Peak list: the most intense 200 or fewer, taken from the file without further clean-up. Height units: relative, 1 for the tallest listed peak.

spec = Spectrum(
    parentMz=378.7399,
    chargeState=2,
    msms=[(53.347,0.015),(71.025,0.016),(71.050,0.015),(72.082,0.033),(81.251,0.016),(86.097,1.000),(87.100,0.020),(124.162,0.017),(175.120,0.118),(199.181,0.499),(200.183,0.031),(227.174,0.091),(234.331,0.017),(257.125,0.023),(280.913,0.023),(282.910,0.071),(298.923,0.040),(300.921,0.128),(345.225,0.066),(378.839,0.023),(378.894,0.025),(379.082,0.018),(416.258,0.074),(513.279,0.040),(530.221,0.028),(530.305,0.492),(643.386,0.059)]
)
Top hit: LLNAAVR (high, 99%)
Calculated mass: 755.4654 Da; Mass error: -0.2 ppm; Bonds covered: 5 of 6; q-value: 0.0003; Measured neutral mass: 755.465 Da; Residues the ladder does not order: A5-V6
Peak assignments:
* 72.082 = V immonium
* 86.097 = L/I immonium
* 87.100 = L/I immonium 13C
* 175.120 = y1
* 199.181 = a2
* 200.183 = a2 13C
* 227.174 = b2
* 257.125 = internal-NAA
* 345.225 = y3
* 416.258 = y4
* 513.279 = y5-NH3
* 530.305 = y5
* 643.386 = y6

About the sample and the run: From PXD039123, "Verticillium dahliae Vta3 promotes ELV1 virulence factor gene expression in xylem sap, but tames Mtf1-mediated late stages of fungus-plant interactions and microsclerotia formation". The origin of the sample is Verticillium dahliae JR2. Recorded for this sample: strain: JR2; material: mycelium; medium: potato dextrose medium; time: 5 days growth; extract: GFP-Trap pull-down eluate. The enzyme used for digestion was trypsin. The instrument in this experiment was Q Exactive HF. Multiply charged fragments may be listed at their singly charged m/z, since the data were charge-deconvoluted.